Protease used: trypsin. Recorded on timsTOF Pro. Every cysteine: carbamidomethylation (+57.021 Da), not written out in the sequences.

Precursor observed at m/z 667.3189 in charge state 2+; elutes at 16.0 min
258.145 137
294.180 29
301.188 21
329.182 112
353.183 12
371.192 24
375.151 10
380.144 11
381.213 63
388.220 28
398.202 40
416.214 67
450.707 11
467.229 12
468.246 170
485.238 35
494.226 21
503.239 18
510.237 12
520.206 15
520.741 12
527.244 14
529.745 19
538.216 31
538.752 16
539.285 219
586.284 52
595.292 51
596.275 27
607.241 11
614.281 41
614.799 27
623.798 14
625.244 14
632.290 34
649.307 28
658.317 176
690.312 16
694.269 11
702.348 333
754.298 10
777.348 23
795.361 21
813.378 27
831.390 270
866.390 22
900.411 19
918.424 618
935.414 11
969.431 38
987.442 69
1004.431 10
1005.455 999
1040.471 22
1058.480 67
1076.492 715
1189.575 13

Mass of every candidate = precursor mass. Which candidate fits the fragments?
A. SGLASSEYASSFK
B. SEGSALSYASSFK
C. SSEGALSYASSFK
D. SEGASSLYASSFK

SGLASSEYASSFK (A).

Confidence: 0.99
Assigned peaks: 294.18 [y2], 381.21 [y3], 468.25 [y4], 539.29 [y5], 702.35 [y6], 831.39 [y7], 918.42 [y8], 1005.46 [y9], 1076.49 [y10], 538.75 [y10 2+], 1189.58 [y11], 595.29 [y11 2+], 623.80 [y12 2+], 258.15 [b3], 329.18 [b4], 416.21 [b5], 632.29 [b7], 795.36 [b8], 866.39 [b9], 813.38 [y7-H2O], 900.41 [y8-H2O], 450.71 [y8-H2O 2+], 987.44 [y9-H2O], 494.23 [y9-H2O 2+], 1058.48 [y10-H2O], 529.75 [y10-H2O 2+], 586.28 [y11-H2O 2+], 614.80 [y12-H2O 2+], 398.20 [b5-H2O], 485.24 [b6-H2O], 614.28 [b7-H2O], 777.35 [b8-H2O], 935.41 [b10-H2O], 301.19 [a4], 388.22 [a5], 658.32 [precursor-H2O 2+], 375.15 [internal-ASSE], 380.14 [internal-SEY]